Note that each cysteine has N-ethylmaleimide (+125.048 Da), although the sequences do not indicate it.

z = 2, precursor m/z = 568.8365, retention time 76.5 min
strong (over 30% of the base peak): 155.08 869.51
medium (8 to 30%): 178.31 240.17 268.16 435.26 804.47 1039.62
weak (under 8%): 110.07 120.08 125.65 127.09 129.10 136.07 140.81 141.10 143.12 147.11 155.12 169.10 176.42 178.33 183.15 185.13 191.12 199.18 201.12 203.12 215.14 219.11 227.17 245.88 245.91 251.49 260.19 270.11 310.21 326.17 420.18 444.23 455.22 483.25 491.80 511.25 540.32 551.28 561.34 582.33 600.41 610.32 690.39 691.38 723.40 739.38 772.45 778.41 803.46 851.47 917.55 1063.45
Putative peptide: PGIPGDAGLVLK (99%)
Calculated mass: 1135.6601 Da
Share of listed intensity explained: 62%
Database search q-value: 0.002
Neutral mass: 1135.658 Da
Ions assigned:
mz,ion
127.09,a(2)
129.10,y(1)-H2O
147.11,y(1)
155.08,b(2)
240.17,a(3)
260.19,y(2)
268.16,b(3)
270.11,PGD internal
435.26,y(9)(2+)
491.80,y(10)(2+)
511.25,PGDAGL internal
600.41,y(6)
772.45,y(8)
778.41,b(9)
869.51,y(9)
1039.62,y(11)

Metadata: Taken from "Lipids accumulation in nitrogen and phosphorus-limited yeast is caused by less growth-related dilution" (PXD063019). The study's record names Yarrowia lipolytica and Rhodotorula toruloides. Experimental condition: strain: IFO0880; material: cells; method: label-free data-dependent acquisition, Orbitrap Fusion Lumos. Enzyme: trypsin. MS/MS fragmentation: HCD.